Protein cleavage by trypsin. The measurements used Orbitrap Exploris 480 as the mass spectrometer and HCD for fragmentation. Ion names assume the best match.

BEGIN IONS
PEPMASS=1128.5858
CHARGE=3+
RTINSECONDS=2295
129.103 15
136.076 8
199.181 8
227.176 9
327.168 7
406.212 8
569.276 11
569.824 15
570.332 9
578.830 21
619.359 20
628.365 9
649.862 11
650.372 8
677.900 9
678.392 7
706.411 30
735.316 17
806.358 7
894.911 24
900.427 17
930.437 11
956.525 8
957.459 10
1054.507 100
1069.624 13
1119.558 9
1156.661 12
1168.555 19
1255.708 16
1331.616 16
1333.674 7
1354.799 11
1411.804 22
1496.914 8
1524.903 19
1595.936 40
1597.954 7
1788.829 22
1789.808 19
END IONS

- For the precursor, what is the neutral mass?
  First m/z − 1.00728, then × 3: 3382.736 Da.

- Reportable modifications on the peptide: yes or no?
  No, there is none to report.

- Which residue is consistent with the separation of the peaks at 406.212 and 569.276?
  Peak-to-peak difference 163.064; matches tyrosine (Y), residue mass 163.063.

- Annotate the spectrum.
  406.212  y3
569.276  y4
900.427  y7
957.459  y8
1054.507  y9
1168.555  y10
1331.616  y11
1788.829  y16
894.911  y16^2+
930.437  y17^2+
227.176  b2
956.525  b9
1069.624  b10
1156.661  b11
578.830  b11^2+
1255.708  b12
628.365  b12^2+
1354.799  b13
677.900  b13^2+
1411.804  b14
706.411  b14^2+
1524.903  b15
1595.936  b16
129.103  y1-18
569.824  b11-18^2+
619.359  b12-18^2+
199.181  a2
327.168  int. PAGT
136.076  Y immonium

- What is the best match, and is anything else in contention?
  LLAYGRPNAISVVGIAPAGTMYNPGPSFYMQK
Posterior probability: 0.99